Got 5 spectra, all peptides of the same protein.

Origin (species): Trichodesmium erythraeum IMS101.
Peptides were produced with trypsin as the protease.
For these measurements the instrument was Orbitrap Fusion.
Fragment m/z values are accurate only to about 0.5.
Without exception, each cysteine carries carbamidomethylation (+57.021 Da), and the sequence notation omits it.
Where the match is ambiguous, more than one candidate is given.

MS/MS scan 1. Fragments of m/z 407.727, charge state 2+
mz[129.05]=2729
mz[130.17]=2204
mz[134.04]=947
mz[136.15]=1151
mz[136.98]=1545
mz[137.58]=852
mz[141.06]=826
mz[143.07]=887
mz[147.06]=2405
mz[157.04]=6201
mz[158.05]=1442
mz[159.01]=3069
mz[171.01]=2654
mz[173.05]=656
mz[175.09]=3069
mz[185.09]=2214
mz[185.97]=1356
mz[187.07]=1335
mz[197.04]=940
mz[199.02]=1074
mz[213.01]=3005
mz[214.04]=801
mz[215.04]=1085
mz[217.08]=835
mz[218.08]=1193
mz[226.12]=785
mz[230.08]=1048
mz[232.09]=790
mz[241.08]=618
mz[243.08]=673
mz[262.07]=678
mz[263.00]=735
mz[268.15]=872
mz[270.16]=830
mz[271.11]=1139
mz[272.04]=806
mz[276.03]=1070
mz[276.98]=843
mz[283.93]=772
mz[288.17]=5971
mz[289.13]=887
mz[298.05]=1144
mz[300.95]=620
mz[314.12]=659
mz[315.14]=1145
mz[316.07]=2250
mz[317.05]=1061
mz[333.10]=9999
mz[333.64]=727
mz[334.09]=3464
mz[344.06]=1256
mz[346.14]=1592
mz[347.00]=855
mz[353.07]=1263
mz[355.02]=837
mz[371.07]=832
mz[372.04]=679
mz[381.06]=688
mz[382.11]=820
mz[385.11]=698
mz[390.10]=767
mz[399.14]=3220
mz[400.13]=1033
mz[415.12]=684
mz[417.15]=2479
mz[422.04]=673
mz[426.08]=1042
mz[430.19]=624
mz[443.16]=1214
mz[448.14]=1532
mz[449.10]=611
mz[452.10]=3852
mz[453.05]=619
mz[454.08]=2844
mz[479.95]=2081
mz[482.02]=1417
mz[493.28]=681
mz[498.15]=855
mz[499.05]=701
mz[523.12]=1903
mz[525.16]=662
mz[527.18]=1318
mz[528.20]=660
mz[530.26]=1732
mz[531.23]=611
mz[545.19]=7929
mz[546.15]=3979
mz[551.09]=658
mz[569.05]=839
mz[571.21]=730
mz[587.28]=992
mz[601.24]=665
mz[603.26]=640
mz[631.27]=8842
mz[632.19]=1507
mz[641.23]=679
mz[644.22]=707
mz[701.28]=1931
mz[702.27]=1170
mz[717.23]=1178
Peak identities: 147.06 -> y1 +K; 333.10 -> y2 +W; 448.14 -> y3 +D; 545.19 -> y4 +P; 644.22 -> y5 +V; 701.28 -> y6 +G; 171.01 -> b2 +IG; 270.16 -> b3 +V; 129.05 -> y1-H2O; 315.14 -> y2-H2O; 316.07 -> y2-NH3; 430.19 -> y3-H2O; 527.18 -> y4-H2O; 143.07 -> a2; 399.14 -> precursor-H2O++; 159.01 -> imm. W; 449.10 -> y3 13C
Candidates, best first:
1. IGVPDWK, probability 99%

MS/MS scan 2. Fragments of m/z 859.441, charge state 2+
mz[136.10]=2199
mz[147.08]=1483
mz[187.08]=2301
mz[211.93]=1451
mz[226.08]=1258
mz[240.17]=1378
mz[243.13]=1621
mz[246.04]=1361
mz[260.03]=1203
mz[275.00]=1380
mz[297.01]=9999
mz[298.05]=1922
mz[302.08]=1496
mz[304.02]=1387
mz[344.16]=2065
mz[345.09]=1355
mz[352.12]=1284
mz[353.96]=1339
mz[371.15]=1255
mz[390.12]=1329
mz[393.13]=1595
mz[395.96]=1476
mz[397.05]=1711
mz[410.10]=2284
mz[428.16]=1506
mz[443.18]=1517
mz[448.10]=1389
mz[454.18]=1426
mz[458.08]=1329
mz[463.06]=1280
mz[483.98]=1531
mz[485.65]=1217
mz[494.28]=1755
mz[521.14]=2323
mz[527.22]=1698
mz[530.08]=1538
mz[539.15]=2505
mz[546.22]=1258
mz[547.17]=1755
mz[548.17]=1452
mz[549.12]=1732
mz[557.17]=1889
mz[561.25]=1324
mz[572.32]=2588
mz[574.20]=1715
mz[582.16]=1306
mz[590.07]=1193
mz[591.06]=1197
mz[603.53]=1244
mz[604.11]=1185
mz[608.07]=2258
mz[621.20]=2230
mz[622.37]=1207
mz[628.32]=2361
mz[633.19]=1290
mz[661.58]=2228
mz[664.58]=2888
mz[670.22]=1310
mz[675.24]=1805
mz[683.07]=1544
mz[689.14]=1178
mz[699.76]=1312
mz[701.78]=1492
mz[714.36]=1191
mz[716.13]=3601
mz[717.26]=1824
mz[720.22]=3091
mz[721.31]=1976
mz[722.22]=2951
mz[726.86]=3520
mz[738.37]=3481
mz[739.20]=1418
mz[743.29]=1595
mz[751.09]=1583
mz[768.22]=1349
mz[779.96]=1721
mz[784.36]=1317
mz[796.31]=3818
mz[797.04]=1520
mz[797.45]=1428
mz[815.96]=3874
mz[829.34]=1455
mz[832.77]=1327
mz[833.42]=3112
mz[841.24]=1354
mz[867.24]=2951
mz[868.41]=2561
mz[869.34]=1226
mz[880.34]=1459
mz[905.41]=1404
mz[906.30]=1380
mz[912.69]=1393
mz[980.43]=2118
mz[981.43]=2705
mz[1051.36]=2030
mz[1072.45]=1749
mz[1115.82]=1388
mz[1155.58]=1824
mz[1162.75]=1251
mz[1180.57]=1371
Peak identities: 147.08 -> y1 +K; 260.03 -> y2 +I; 546.22 -> y5 +SQA; 796.31 -> y7 +SY; 980.43 -> y9 +IA; 297.01 -> b3 +[Gln->pyro-Glu]-QGQ; 410.10 -> b4 +L; 539.15 -> b5 +E; 738.37 -> b7 +QA; 393.13 -> b4-NH3; 521.14 -> b5-H2O; 720.22 -> b7-H2O; 136.10 -> imm. Y; 739.20 -> b7 13C
Candidates, best first:
1. [Gln->pyro-Glu]-QGQLEQAIASYSQAIK, probability 99%

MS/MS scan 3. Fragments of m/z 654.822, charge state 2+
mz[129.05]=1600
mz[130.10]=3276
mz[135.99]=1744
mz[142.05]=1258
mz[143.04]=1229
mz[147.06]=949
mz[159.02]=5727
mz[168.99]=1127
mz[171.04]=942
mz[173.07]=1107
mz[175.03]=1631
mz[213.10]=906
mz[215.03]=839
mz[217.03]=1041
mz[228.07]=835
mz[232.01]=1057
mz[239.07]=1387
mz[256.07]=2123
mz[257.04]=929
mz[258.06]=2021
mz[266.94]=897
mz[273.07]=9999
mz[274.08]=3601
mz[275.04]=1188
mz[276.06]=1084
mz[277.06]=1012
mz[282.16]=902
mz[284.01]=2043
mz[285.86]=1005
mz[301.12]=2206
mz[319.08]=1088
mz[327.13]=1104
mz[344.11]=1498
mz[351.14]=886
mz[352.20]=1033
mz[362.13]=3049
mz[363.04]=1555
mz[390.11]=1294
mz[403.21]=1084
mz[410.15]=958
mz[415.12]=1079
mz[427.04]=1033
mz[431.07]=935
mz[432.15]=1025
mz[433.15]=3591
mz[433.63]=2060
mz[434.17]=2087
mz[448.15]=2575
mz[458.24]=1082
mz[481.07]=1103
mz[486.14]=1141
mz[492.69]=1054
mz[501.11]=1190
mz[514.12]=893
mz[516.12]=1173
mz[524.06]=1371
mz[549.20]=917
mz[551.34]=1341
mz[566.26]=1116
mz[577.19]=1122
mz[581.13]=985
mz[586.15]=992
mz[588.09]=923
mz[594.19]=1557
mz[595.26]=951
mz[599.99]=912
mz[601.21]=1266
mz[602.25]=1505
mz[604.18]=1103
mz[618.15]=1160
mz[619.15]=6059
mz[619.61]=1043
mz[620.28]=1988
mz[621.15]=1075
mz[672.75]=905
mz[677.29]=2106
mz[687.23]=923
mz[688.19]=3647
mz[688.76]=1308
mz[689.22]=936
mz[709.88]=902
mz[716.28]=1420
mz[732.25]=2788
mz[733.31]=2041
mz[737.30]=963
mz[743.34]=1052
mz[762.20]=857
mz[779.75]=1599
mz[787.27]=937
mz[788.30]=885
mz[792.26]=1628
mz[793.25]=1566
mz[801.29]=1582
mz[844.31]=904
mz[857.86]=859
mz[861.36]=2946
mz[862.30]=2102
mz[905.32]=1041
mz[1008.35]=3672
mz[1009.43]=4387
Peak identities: 147.06 -> y1 +K; 362.13 -> y3 +SQ; 433.15 -> y4 +A; 619.15 -> y5 +W; 732.25 -> y6 +I; 861.36 -> y7 +E; 1008.35 -> y8 +F; 301.12 -> b2 +NW; 448.15 -> b3 +F; 577.19 -> b4 +E; 129.05 -> y1-H2O; 284.01 -> b2-NH3; 273.07 -> a2; 549.20 -> a4; 159.02 -> imm. W; 862.30 -> y7 13C
Candidates, best first:
1. NWFEIWASQK, probability 99%

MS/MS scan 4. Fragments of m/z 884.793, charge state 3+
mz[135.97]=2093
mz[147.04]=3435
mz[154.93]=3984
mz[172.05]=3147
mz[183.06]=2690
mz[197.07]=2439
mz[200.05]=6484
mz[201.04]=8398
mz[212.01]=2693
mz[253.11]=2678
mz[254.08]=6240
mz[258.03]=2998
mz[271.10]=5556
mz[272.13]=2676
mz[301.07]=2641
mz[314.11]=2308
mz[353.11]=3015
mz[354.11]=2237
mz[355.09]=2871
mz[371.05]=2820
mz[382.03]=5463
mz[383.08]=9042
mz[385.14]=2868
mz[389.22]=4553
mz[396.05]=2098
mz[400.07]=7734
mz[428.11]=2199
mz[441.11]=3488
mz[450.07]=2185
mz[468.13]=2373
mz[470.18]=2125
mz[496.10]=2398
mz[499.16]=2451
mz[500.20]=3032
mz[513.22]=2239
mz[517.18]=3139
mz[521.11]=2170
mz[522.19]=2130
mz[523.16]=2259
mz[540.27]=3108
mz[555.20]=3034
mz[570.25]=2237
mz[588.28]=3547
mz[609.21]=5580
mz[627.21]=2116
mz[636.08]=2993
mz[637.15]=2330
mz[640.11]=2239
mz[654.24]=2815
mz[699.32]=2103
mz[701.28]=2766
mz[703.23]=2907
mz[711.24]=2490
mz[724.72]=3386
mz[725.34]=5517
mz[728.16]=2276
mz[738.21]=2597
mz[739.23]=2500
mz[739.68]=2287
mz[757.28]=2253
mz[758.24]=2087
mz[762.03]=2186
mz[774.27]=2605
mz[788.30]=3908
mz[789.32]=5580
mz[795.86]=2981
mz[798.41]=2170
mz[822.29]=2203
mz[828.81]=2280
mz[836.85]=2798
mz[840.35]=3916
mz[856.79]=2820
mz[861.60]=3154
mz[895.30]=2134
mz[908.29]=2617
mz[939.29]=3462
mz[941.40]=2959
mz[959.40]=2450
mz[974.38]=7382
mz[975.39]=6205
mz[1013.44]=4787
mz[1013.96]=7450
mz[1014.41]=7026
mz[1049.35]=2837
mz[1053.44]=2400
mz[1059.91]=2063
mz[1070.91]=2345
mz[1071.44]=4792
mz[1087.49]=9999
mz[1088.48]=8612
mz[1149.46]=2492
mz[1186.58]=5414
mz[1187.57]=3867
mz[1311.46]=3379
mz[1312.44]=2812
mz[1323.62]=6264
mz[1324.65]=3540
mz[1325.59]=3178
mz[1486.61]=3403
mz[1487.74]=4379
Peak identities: 147.04 -> y1 +K; 389.22 -> y3 +LE; 517.18 -> y4 +Q; 588.28 -> y5 +A; 701.28 -> y6 +L; 788.30 -> y7 +S; 974.38 -> y9 +GE; 1087.49 -> y10 +L; 1186.58 -> y11 +V; 1323.62 -> y12 +H; 1486.61 -> y13 +Y; 828.81 -> y15++ +AV; 1013.96 -> y19++; 1070.91 -> y20++ +N; 200.05 -> b2 +QA; 271.10 -> b3 +A; 400.07 -> b4 +E; 513.22 -> b5 +I; 627.21 -> b6 +N; 840.35 -> b16++; 258.03 -> y2-H2O; 499.16 -> y4-H2O; 570.25 -> y5-H2O; 183.06 -> b2-NH3; 253.11 -> b3-H2O; 382.03 -> b4-H2O; 383.08 -> b4-NH3; 496.10 -> b5-NH3; 609.21 -> b6-H2O; 1049.35 -> b11-H2O; 1149.46 -> b12-NH3; 774.27 -> b15-H2O++; 172.05 -> a2; 908.29 -> b9-NH3 or y17++; 135.97 -> imm. Y; 1088.48 -> y10 13C; 1187.57 -> y11 13C; 1324.65 -> y12 13C
Candidates, best first:
1. QAAEINPNSAAVYHVLGESLAQLEK, probability 99%

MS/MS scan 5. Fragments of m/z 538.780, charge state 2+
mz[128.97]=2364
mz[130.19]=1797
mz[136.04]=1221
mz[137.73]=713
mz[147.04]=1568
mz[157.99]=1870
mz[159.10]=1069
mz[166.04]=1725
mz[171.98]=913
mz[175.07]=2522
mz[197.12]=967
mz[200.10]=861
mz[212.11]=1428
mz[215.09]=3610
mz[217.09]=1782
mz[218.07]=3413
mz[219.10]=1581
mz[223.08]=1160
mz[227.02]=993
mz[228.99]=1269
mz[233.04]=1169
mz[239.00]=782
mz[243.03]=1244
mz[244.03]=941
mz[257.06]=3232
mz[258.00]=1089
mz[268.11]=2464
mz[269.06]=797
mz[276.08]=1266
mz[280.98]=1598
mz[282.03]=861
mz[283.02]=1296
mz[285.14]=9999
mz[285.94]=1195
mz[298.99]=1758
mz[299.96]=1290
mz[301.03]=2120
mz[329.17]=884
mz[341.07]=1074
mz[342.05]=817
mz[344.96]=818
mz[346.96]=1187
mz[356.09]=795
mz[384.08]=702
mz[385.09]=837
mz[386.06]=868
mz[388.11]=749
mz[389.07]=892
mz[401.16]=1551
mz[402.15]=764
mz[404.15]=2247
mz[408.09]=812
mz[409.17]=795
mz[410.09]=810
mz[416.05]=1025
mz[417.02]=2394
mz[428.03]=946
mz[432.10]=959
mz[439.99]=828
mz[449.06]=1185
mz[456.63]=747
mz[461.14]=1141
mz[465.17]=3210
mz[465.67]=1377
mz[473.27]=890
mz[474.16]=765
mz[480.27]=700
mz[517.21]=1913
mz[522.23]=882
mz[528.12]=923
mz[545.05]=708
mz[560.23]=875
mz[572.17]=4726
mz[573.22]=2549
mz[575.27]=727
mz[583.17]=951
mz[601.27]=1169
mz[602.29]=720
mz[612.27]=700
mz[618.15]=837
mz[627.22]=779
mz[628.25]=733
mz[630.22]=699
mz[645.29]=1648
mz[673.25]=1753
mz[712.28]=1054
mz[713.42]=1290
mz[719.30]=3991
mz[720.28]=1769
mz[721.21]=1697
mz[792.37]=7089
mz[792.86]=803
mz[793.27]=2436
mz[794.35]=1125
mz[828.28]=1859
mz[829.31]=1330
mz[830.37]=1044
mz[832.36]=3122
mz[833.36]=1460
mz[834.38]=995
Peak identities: 147.04 -> y1 +K; 218.07 -> y2 +A; 517.21 -> y5 +LGE; 645.29 -> y6 +Q; 792.37 -> y7 +F; 465.17 -> y8++ +H; 285.14 -> b2 +FH; 432.10 -> b3 +F; 560.23 -> b4 +Q; 673.25 -> b5 +L; 200.10 -> y2-H2O; 329.17 -> y3-H2O; 627.22 -> y6-H2O; 712.28 -> b6-H2O; 257.06 -> a2; 404.15 -> y4 or a3
Candidates, best first:
1. FHFQLGEAK, probability 99%

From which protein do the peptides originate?
Glycosyl transferase, family 2 (Tery_1492, Q115P5).